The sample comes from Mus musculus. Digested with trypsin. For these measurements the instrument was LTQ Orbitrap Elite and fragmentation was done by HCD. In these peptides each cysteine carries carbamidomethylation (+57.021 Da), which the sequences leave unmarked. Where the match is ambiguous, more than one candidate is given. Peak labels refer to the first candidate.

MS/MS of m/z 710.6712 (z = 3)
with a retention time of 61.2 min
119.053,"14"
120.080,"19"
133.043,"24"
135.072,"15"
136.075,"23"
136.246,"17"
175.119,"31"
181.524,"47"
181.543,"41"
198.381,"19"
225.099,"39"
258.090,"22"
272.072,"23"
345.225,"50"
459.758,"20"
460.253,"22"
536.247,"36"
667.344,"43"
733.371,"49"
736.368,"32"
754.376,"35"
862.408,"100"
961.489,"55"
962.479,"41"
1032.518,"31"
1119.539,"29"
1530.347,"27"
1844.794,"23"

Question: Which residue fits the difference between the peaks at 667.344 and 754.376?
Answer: Between the peaks lies a gap of 87.032, matching serine (S), for which the residue mass is 87.032.

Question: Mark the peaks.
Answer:
imm C(cam) 133.04
y1 175.12
b2 225.10
internal PC 258.09
y3 345.23
y4 460.25
b5-H2O 536.25
b6 667.34
y6 733.37
b7-H2O 736.37
b7 754.38
y7 862.41
y8 961.49
y9 1032.52
y10 1119.54

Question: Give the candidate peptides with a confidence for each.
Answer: SHESLLSPCSAVECLDLGR
Estimated confidence: 0.99

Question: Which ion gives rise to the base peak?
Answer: The ion observed at m/z 862.408 is y7. It represents the last 7 residues (ECLDLGR), charge 1+.

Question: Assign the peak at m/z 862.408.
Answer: m/z 862.408, ion y7, the last 7 residues (ECLDLGR), charge 1+.

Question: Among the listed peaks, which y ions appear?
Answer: y1, y3, y4, y6, y7, y8, y9 and y10.

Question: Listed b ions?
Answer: b2, b6 and b7.